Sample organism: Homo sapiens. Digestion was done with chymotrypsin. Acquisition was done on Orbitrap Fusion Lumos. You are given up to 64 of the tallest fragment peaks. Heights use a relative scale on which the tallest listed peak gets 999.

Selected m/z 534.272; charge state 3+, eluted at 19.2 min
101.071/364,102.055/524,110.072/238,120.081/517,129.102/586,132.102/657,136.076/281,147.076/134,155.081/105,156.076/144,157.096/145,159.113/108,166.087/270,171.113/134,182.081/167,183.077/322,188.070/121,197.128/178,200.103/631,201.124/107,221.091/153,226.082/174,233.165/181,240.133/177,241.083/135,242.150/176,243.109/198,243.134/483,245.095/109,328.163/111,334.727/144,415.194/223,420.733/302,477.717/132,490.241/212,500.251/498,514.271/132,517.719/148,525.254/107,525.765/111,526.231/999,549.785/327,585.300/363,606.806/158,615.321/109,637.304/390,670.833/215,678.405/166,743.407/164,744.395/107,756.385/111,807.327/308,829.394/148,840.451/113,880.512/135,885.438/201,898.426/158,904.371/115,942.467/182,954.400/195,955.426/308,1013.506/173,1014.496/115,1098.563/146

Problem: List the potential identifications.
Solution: AQQKEPM(+15.99)IGVNQEL - 0.95

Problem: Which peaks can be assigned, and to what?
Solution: y(1) +L (132.102); b(2) +AQ (200.103); b(3) +Q (328.163); b(5) +KE (585.300); b(7) +PM(+15.99) (829.394); b(7)^2+ (415.194); b(8) +I (942.467); b(9)^2+ +G (500.251); b(10) +V (1098.563); b(10)^2+ (549.785); b(11)^2+ +N (606.806); b(12)^2+ +Q (670.833); y(2)-18 (243.134); y(13)-18^2+ (756.385); b(2)-17 (183.077); internal PM(+15.99)IGV (514.271); imm Q (101.071); imm E (102.055)